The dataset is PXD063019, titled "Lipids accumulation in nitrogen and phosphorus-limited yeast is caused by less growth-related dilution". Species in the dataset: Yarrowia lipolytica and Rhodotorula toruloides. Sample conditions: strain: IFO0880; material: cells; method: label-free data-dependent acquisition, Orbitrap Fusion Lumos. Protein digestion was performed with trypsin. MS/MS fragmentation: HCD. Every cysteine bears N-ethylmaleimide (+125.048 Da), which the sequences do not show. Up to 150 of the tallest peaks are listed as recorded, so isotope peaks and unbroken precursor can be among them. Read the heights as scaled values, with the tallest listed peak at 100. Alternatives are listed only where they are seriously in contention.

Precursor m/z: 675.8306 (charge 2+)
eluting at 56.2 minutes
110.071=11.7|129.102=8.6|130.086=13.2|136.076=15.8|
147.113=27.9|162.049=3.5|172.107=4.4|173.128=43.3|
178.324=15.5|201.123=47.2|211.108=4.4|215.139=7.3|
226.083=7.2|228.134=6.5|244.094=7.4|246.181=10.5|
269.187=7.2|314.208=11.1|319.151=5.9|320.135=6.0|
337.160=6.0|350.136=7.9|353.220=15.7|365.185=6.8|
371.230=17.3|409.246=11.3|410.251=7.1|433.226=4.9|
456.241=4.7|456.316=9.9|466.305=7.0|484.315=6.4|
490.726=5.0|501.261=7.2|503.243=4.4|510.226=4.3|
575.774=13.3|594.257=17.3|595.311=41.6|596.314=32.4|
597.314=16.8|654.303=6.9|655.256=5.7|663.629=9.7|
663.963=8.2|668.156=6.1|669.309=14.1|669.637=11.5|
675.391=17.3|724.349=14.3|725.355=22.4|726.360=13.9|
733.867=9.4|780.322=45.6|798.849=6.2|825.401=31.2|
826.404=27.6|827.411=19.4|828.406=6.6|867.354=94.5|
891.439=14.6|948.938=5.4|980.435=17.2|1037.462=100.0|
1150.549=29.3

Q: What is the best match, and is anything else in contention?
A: SLLGLSGEGGDSMK, firm, 99%

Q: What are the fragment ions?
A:
mz,ion
147.11,y1
365.19,y3
594.26,y6
780.32,y8
867.35,y9
980.44,y10
490.73,y10 2+
1037.46,y11
1150.55,y12
575.77,y12 2+
201.12,b2
314.21,b3
371.23,b4
484.32,b5
129.10,y1-H2O
130.09,y1-NH3
510.23,y11-H2O 2+
353.22,b4-H2O
466.31,b5-H2O
173.13,a2
456.32,a5
226.08,GEG-H2O internal
244.09,GEG internal

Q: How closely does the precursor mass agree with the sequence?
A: The calculated m/z is 675.8321, so the error is -2.2 ppm.

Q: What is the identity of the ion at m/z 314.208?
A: Peak m/z 314.208 -> b3: the first 3 residues (SLL), charge 1+.